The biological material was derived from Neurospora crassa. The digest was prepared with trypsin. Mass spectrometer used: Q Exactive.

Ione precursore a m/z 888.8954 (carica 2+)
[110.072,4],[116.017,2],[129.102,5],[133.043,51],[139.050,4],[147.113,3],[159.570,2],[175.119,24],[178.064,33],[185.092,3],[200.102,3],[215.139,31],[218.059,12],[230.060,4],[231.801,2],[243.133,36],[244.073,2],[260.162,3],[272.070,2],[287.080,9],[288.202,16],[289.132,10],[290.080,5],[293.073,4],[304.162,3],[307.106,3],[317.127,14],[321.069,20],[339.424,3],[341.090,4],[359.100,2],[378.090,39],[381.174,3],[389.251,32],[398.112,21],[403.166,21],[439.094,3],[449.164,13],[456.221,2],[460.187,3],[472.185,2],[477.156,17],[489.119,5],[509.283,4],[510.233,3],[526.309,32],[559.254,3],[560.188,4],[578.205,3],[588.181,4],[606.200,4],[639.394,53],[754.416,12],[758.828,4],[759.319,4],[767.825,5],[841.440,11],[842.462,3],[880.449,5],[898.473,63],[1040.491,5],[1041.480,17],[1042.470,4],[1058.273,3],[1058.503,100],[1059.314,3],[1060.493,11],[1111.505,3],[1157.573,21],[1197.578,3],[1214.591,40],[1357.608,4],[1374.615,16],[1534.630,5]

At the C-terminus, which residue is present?
R (arginine).

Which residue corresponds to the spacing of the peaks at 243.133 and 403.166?
Delta = 160.033; match: cysteine (C) with carbamidomethylation (residue mass 160.031).

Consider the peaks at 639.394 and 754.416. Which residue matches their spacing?
The difference is 115.022, which corresponds to aspartate (D), residue mass 115.027.

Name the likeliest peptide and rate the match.
IEC[Carbamidomethyl]C[Carbamidomethyl]GVC[Carbamidomethyl]GSDIHTLR
Probability: 99%

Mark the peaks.
imm(H) = 110.072; imm(C(cam)) = 133.043; y1 = 175.119; a2 = 215.139; internal C[Carbamidomethyl]G = 218.059; b2 = 243.133; internal EC[Carbamidomethyl]-H2O = 272.070; y2 = 288.202; internal EC[Carbamidomethyl] = 290.080; internal C[Carbamidomethyl]C[Carbamidomethyl]-CO = 293.073; internal C[Carbamidomethyl]GV = 317.127; internal C[Carbamidomethyl]C[Carbamidomethyl] = 321.069; internal C[Carbamidomethyl]C[Carbamidomethyl]G = 378.090; y3 = 389.251; b3 = 403.166; internal C[Carbamidomethyl]C[Carbamidomethyl]GV = 477.156; y4-NH3 = 509.283; y4 = 526.309; y5 = 639.394; y6 = 754.416; y13-H2O++ = 758.828; y13-NH3++ = 759.319; y13++ = 767.825; y7 = 841.440; y8-H2O = 880.449; y8 = 898.473; y9-H2O = 1040.491; y9-NH3 = 1041.480; y9 = 1058.503; y10 = 1157.573; y11-NH3 = 1197.578; y11 = 1214.591; y12-NH3 = 1357.608; y12 = 1374.615; y13 = 1534.630